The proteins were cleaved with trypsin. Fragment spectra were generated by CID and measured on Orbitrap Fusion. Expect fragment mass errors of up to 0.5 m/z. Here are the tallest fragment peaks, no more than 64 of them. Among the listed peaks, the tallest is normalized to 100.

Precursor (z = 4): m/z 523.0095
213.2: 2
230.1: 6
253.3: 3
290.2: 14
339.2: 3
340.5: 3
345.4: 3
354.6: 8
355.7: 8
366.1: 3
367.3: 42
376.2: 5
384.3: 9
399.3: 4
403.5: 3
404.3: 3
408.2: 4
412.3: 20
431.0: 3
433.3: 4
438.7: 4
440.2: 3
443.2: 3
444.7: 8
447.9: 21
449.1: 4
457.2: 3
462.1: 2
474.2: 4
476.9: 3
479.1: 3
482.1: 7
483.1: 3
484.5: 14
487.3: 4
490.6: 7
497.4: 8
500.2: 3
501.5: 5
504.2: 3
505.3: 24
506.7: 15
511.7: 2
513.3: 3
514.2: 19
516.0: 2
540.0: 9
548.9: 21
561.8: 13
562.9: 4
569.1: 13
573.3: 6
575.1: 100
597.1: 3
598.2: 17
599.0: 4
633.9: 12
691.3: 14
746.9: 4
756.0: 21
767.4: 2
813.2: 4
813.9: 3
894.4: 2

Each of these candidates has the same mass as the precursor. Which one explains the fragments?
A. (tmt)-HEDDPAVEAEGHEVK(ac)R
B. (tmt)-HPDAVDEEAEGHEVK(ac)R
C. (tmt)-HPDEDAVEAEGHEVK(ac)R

The answer is (tmt)-HPDEDAVEAEGHEVK(ac)R, option C. Ion matches (b and y): 22 for A, 21 for B and 28 for C.

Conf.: 0.99
Fragment ions: 573.3 (y4); 355.7 (y5(2+)); 767.4 (y6); 384.3 (y6(2+)); 484.5 (y8(2+)); 548.9 (y9(2+)); 598.2 (y10(2+)); 633.9 (y11(2+)); 691.3 (y12(2+)); 756.0 (y13(2+)); 575.1 (y15(3+)); 367.3 (b1); 290.2 (b3(2+)); 412.3 (b5(2+)); 894.4 (b6); 447.9 (b6(2+)); 561.8 (b8(2+)); 540.0 (y9-H2O(2+))